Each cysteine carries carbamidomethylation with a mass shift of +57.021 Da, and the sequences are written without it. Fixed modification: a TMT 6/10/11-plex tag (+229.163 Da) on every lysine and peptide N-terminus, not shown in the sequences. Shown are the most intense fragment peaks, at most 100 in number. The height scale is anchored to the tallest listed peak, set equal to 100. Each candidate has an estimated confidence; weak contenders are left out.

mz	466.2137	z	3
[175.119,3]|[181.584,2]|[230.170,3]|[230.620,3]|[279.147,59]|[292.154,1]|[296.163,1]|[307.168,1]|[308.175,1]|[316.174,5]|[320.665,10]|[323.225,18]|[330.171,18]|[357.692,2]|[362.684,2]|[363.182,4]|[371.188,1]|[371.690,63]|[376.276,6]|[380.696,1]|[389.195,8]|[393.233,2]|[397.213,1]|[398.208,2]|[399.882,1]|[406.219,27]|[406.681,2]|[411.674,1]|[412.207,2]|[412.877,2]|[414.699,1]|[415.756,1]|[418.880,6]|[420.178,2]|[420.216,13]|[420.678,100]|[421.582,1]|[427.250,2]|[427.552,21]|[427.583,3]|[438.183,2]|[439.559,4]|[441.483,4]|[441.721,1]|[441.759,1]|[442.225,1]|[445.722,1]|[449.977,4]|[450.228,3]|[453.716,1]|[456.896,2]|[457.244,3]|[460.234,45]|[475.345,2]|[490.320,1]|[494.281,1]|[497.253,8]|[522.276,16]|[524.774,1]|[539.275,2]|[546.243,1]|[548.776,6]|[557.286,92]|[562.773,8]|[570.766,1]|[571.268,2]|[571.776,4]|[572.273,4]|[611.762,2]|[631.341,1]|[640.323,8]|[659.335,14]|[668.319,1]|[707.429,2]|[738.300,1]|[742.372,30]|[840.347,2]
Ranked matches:
1. YEHT(+79.97)PPGMR (99%)
Mods: phosphorylation on T4
Theoretical neutral mass: 1395.6209 Da
Precursor mass error: -1.2 ppm
Matched intensity: 76%
Cleavages seen: 8 of 8
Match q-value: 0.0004
Protein match: carnosine N-methyltransferase (PF3D7_0309300, O77329)
Measured neutral mass: 1395.619 Da
Order not shown by the fragments: none
Marked peaks: 420.68 is b4 2+ | 557.29 is y5 | 371.69 is b4-H3PO4 2+ | 279.15 is y5 2+ | 460.23 is y4 | 742.37 is b4-H3PO4 | 330.17 is b3 2+ | 522.28 is b2 | 659.34 is b3 | 420.22 is b5-H3PO4 2+ | 320.67 is y6-H3PO4 2+ | 562.77 is b8-H3PO4 2+ | 389.20 is y7-H3PO4 2+ | 640.32 is y6-H3PO4 | 497.25 is b7-H3PO4 2+ | 363.18 is y3 | 230.62 is y4 2+ | 175.12 is y1 | 230.17 is tag ion | 611.76 is b8 2+ | 840.35 is b4 | 393.23 is b1 | 438.18 is y7 2+ | 411.67 is b4-H2O 2+ | 453.72 is y8-H3PO4 2+ | 738.30 is y6 | 494.28 is a2 | 442.23 is y4-H2O | 631.34 is a3 | 546.24 is b7 2+

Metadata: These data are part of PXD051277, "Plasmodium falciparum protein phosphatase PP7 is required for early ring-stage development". Taxon: Plasmodium falciparum 3D7. Recorded for this sample: strain: 3D7 DiCre PP7-HA:loxP; material: schizonts (saponin-lysed parasite pellet); medium: RPMI 1640 with Albumax II in human erythrocytes; extract: SMOAC phosphopeptide enrichment, basic reversed-phase fractionation; tmt channels: vehicle (DMSO) vs rapamycin-induced PP7 disruption, 5 each; fraction: fraction 4. Proteolysis: trypsin. For these measurements the instrument was Orbitrap Eclipse and fragmentation was done by CID.